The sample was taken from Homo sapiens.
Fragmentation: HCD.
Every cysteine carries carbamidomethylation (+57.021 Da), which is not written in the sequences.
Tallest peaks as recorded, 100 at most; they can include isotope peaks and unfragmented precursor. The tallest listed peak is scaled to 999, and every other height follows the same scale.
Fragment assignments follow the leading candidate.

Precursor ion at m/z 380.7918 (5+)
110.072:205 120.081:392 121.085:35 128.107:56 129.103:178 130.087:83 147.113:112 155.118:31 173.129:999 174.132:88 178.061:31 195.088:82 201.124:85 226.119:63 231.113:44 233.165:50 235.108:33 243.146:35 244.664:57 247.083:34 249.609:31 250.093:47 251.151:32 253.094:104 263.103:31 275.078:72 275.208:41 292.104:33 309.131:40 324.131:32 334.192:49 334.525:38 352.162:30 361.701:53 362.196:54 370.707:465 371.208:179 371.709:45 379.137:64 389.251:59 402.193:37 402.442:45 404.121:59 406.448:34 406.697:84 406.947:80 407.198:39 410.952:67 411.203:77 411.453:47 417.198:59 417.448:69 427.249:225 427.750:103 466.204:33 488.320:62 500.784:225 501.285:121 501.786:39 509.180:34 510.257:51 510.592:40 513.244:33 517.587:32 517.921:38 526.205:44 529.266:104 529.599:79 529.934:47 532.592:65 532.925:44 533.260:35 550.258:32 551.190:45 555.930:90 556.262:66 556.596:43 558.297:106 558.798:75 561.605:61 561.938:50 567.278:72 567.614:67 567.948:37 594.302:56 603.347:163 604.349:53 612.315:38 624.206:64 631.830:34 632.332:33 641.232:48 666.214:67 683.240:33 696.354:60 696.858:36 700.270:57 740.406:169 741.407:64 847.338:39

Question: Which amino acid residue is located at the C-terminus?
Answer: Lysine (K).

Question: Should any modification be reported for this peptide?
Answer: The answer is no.

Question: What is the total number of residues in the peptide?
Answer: The peptide is 16 residues long.

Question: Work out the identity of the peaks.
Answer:
147.11 → y1 +K
275.21 → y2 +K
389.25 → y3 +N
488.32 → y4 +V
244.66 → y4^2
603.35 → y5 +D
740.41 → y6 +H
370.71 → y6^2
427.25 → y7^2 +I
500.78 → y8^2 +F
334.19 → y8^3
558.30 → y9^2 +D
631.83 → y10^2 +F
696.35 → y11^2 +E
510.26 → y12^3 +H
529.27 → y13^3 +G
567.28 → y14^3 +N
201.12 → b2 +SL
129.10 → y1-H2O
130.09 → y1-NH3
361.70 → y6-H2O^2
362.20 → y6-NH3^2
173.13 → a2
195.09 → internal-GH
235.11 → internal-FD-CO
243.15 → internal-NK
251.15 → internal-IH
253.09 → internal-HD
263.10 → internal-FD
309.13 → internal-NGH
324.13 → internal-GHE
352.16 → internal-HDV
466.20 → internal-HDVN
513.24 → internal-DFIH
110.07 → H immonium
120.08 → F immonium
121.09 → F immonium iso1
174.13 → a2 iso1
334.53 → y8^3 iso1
371.21 → y6^2 iso1
371.71 → y6^2 iso2
427.75 → y7^2 iso1
501.29 → y8^2 iso1
501.79 → y8^2 iso2
510.59 → y12^3 iso1
529.60 → y13^3 iso1
529.93 → y13^3 iso2
558.80 → y9^2 iso1
567.61 → y14^3 iso1
567.95 → y14^3 iso2
604.35 → y5 iso1
632.33 → y10^2 iso1
696.86 → y11^2 iso1
741.41 → y6 iso1

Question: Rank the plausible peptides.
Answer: SLNGHEFDFIHDVNKK (0.99)

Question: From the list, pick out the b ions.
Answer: b2.

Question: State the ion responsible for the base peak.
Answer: m/z 173.129, ion a2, the first 2 residues (SL), charge 1+, minus CO.

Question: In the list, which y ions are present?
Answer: y1, y2, y3, y4, y5, y6, y7, y8, y9, y10, y11, y12, y13 and y14.

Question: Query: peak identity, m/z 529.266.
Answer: The m/z 529.266 peak is y13^3, meaning the last 13 residues (GHEFDFIHDVNKK), charge 3+.